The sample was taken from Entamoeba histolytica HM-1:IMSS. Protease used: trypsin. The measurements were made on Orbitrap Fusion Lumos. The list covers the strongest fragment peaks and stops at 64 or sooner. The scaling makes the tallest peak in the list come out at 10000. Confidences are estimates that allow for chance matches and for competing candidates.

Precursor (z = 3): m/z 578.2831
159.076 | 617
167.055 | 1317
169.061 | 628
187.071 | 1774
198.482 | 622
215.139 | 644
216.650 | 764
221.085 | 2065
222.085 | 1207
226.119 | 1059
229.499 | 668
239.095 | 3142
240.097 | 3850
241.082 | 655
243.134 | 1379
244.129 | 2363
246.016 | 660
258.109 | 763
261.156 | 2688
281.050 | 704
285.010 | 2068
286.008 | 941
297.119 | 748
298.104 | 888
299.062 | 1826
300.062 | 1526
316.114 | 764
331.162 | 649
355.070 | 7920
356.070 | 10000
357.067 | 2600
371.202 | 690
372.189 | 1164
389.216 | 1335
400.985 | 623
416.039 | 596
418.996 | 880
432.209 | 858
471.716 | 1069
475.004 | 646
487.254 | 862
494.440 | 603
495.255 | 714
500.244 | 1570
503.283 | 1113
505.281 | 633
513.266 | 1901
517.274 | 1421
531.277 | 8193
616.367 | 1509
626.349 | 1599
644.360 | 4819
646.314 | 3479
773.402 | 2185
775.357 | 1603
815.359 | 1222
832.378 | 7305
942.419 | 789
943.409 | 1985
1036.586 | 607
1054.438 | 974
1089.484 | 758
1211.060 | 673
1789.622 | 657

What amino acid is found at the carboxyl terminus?
Lysine, symbol K.

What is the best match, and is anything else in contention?
- KDSTVIEQGEEQQNK (prob. 99%)

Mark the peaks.
ion	m/z
y2	261.16
y3	389.22
y4	517.27
y5	646.31
y6	775.36
y7	832.38
y9	1089.48
b2	244.13
b3	331.16
b4	432.21
b5	531.28
b6	644.36
b7	773.40
y3-18	371.20
y3-17	372.19
y4-17	500.24
y7-17	815.36
y8-18	942.42
y8-17	943.41
y8-18^2	471.72
b2-18	226.12
b5-18	513.27
b6-18	626.35
a5	503.28
a6	616.37
GE-28 internal	159.08
GE-18 internal	169.06
GE internal	187.07
IE-28 internal	215.14
EQ-18 internal	240.10
IE internal	243.13
EQ internal	258.11
GEE-18 internal	298.10
GEE internal	316.11

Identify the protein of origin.
MIT domain protein (EHI_093860, C4LYH7), residues 194 to 208.